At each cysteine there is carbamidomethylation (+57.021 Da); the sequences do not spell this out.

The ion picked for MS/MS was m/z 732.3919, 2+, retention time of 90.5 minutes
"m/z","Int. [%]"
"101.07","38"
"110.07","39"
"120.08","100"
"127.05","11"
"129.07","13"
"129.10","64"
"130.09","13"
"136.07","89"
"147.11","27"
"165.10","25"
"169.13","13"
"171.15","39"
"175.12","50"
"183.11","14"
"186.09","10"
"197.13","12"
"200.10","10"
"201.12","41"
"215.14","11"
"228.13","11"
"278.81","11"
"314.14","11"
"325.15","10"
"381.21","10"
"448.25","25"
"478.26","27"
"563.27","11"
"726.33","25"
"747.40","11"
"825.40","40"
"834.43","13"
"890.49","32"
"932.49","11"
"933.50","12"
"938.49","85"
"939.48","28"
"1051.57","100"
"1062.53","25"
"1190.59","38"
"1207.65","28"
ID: GAQGVILVYDVSSR
Certainty: 90%
Competing matches: none in contention
PTMs: none | Molecular formula: C64H106N18O21 | Monoisotopic mass: 1462.7780 Da | Error: -6.0 ppm | Explained intensity: 44% | Cleavages seen: 10 of 13 | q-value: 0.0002 | Measured neutral mass: 1462.769 Da | Order not shown by the fragments: G1-A2, V11-S13
Assigned peaks: 101.07 a2+; 129.07 b2+; 136.07 Imm-Y; 175.12 y1+; 186.09 int. QG; 314.14 b4+; 448.25 y4+; 563.27 y5+; 726.33 y6+; 825.40 y7+; 938.49 y8+; 1051.57 y9+; 1207.65 y11+

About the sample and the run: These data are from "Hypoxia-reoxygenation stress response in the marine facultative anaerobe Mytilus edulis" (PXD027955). The origin of the sample is Mytilus edulis. The sample: material: digestive gland mitochondria; extract: phosphoprotein enrichment; treatment: normoxic control. Enzyme: trypsin. Acquired on Q Exactive.